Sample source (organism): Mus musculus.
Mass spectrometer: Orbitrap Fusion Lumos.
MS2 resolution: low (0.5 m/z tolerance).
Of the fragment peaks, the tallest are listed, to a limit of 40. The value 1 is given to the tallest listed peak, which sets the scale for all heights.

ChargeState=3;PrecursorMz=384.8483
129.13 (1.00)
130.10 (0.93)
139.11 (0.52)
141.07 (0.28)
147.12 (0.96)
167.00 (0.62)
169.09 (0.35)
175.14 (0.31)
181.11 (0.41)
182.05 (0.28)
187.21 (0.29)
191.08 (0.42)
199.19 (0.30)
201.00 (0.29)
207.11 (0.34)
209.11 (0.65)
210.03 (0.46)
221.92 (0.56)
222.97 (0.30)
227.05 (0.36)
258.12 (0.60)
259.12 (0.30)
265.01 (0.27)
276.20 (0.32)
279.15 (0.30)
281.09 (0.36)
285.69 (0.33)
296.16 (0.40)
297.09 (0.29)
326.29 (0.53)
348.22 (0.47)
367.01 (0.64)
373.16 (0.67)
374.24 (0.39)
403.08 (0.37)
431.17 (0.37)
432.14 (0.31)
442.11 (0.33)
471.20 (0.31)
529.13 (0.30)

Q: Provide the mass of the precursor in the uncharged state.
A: From (m/z − 1.00728) × 3 we get 1151.523 Da.

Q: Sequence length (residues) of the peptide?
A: Residue count: 10.

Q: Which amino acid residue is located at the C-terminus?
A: Lysine, written K.

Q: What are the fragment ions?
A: [(147.12, "y1 +K"), (276.20, "y2 +E"), (373.16, "y3 +P"), (187.21, "y3^2")]

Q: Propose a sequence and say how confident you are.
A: NAEAVKS[Phospho]PEK (99%)

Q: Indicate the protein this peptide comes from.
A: AP-3 complex subunit delta-1 (Ap3d1, O54774), residues 819 to 828.

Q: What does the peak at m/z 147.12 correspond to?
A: What appears at m/z 147.12 is y1, namely the last residue (K), charge 1+.

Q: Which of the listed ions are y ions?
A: y1, y2 and y3.